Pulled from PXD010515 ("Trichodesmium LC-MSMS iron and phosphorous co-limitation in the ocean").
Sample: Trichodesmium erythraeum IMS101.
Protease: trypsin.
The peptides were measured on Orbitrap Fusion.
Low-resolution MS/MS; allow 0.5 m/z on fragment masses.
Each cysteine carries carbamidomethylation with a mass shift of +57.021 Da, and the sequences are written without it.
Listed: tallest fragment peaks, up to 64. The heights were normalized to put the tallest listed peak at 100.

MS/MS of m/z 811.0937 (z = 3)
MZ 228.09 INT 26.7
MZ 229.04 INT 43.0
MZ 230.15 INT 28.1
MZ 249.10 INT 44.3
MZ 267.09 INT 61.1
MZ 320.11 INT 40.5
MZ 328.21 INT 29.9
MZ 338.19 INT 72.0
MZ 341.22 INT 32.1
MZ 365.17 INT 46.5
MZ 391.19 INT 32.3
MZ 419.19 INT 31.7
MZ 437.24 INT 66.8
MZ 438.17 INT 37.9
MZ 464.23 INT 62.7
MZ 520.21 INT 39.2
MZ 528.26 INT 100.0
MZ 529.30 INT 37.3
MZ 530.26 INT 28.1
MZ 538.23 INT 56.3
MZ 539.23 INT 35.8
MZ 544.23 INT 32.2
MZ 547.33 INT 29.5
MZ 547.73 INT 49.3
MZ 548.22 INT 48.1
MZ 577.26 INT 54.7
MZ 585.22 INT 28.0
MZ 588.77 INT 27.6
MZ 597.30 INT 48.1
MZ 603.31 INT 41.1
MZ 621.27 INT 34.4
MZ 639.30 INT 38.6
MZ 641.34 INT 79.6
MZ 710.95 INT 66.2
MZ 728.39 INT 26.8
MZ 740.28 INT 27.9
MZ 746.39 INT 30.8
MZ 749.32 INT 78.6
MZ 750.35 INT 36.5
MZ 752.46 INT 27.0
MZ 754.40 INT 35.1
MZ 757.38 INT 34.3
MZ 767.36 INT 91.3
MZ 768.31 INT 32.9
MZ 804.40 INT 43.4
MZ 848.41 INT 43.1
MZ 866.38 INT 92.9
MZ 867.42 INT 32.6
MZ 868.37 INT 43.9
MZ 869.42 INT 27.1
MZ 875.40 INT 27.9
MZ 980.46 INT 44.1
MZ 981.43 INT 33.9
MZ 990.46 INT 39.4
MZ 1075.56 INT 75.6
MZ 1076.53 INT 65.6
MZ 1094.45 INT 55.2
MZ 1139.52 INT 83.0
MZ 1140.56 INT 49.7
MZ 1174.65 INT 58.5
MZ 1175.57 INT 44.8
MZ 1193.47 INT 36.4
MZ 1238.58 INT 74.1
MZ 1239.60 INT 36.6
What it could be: {"EHAVTTQVNNVVGTLNILYAM(ox)K": "99%"}
Modified residues: oxidation on M21 | Molecular formula: C106H175N29O34S | Theoretical neutral mass: 2430.2577 Da | Mass error: +0.6 ppm | Intensity explained: 58% | Backbone bonds with an ion: 16 of 21 | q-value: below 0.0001 | Source protein: UDP-sulfoquinovose synthase (Tery_0398, Q119G0) | Location: 110-131 | Protein's organism: Trichodesmium erythraeum | Precursor neutral mass: 2430.259 Da
Peak labels:
  249.10 b_2-H2O
  267.09 b_2
  320.11 b_6++ or b_3-H2O
  338.19 b_3
  365.17 y_3
  419.19 b_4-H2O
  437.24 b_4
  520.21 b_5-H2O
  528.26 y_4
  529.30 y_4 iso1
  538.23 b_5
  547.73 b_10++
  588.77 b_11-NH3++ or b_11-H2O++
  597.30 b_11++
  621.27 b_6-H2O
  639.30 b_6
  641.34 y_5
  749.32 b_7-H2O
  750.35 b_7-H2O iso1
  754.40 y_6
  767.36 b_7
  768.31 b_7 iso1
  848.41 b_8-H2O
  866.38 b_8
  867.42 b_8 iso1
  868.37 y_7
  869.42 y_7 iso1
  980.46 b_9
  1094.45 b_10
  1139.52 y_10
  1140.56 y_10 iso1
  1238.58 y_11
  1239.60 y_11 iso1